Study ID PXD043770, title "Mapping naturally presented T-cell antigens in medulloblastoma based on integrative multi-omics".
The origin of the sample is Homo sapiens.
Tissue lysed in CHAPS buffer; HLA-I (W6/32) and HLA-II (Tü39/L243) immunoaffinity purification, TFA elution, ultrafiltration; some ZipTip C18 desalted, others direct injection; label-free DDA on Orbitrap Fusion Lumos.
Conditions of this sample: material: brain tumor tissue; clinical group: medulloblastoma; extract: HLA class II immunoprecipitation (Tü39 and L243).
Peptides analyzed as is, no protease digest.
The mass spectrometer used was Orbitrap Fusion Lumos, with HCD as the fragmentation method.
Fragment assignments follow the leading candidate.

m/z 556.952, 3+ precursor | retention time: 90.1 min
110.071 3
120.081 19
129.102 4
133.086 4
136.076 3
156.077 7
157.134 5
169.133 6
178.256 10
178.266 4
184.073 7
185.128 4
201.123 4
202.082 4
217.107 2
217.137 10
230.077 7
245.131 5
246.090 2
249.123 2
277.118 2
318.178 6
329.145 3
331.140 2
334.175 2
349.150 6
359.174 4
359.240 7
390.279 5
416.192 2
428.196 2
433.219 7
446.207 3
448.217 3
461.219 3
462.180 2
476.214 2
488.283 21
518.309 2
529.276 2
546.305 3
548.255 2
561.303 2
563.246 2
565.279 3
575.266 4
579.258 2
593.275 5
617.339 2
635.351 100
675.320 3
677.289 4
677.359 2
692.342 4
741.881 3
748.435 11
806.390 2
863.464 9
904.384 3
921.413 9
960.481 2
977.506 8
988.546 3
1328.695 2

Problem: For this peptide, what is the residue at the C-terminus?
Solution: A (alanine).

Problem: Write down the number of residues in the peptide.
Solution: 14 residues.

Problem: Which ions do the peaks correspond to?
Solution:
ion	m/z
immonium F	120.081
int NS-H2O	184.073
y2-H2O	185.128
int NS	202.082
a2	217.137
int ND	230.077
b2	245.131
int MN	246.090
int FE-CO	249.123
int FE	277.118
y5^2+	318.178
int VND	329.145
int NSF-H2O	331.140
int SFV	334.175
int NSF	349.150
b3	359.174
y3	359.240
b4-H2O	428.196
int FER	433.219
b4	446.207
int NSFV	448.217
int FVND	476.214
y4	488.283
int IFER	546.305
a5	565.279
b5-H2O	575.266
b5	593.275
y5-H2O	617.339
y5	635.351
b6-NH3	675.320
b6	692.342
y6	748.435
b7	806.390
y7	863.464
b8-NH3	904.384
b8	921.413
y8-NH3	960.481
y8	977.506

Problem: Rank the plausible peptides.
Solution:
1. IMNSFVNDIFERIA - very high